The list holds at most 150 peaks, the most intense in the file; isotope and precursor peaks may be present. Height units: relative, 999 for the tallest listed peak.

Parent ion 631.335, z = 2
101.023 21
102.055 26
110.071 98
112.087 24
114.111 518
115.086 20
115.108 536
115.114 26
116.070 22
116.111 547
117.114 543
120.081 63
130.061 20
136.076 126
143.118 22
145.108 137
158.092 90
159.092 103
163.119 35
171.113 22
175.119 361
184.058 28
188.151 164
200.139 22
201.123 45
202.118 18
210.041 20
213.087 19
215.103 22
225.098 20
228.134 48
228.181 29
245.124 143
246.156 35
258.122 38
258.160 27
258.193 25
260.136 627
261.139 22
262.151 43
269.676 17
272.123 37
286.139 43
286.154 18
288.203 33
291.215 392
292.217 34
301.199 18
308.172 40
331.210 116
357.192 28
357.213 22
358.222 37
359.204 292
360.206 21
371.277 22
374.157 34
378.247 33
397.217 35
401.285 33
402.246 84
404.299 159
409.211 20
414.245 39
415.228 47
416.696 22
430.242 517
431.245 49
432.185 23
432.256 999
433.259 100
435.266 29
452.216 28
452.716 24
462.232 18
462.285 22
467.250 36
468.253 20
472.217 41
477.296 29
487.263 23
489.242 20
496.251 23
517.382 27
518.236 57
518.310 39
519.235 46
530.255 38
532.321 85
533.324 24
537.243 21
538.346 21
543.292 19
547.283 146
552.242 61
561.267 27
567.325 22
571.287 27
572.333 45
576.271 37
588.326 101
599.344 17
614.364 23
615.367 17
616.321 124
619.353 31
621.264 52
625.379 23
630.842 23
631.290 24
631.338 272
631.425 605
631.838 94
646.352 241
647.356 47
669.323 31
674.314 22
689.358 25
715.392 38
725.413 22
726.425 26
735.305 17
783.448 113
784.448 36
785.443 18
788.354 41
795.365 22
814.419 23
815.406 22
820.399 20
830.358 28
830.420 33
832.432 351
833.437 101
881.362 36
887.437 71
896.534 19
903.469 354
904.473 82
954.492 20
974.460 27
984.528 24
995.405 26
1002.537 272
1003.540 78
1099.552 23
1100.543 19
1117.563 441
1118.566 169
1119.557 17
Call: [iTRAQ4plex]-DVAWVDGISR (confident, 99%)
Molecular formula: C53[13C]3H88N15[15N]O17 | Intensity explained: 65% | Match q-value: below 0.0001
Peaks accounted for: 432.256 is y4; 260.136 is b1; 116.111 is reporter ion; 117.114 is reporter ion; 115.108 is reporter ion; 114.111 is reporter ion; 430.242 is b3; 175.119 is y1; 903.469 is y8; 832.432 is y7; 359.204 is b2; 631.338 is p²⁺; 1002.537 is y9; 646.352 is y6; 547.283 is y5; 245.124 is y2-NH3; 145.108 is cleaved tag; 616.321 is b4; 331.210 is a2; 159.092 is immonium W; 588.326 is a4; 833.437 is y7 M+1; 433.259 is y4 M+1; 631.838 is p²⁺ M+1; 158.092 is y1-NH3; 402.246 is a3; 904.473 is y8 M+1; 1003.540 is y9 M+1; 887.437 is b7; 431.245 is b3 M+1; 415.228 is y4-NH3; 647.356 is y6 M+1; 201.123 is internal IS; 262.151 is y2; 286.139 is internal DGI; 472.217 is internal AWVD; 414.245 is y4-H2O; 258.122 is internal AW; 715.392 is b5; 530.255 is y5-NH3; 272.123 is internal VDG; 830.420 is b6; 357.192 is internal VAW; 258.160 is internal WV-CO; 115.114 is reporter ion; 112.087 is immonium R-NH3; 984.528 is y9-H2O; 814.419 is y7-H2O; 143.118 is internal VA-CO; 261.139 is b1 M+1; 815.406 is y7-NH3; 171.113 is internal VA; 215.103 is internal VD; 360.206 is b2 M+1; 286.154 is internal WV

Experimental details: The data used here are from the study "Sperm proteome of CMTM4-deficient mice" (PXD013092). Sample organism: Mus musculus. Conditions of this sample: material: sperm; itraq mix: Cmtm4 knockout and wild type. The proteins had been digested by trypsin. The experiment used Q Exactive as its mass spectrometer.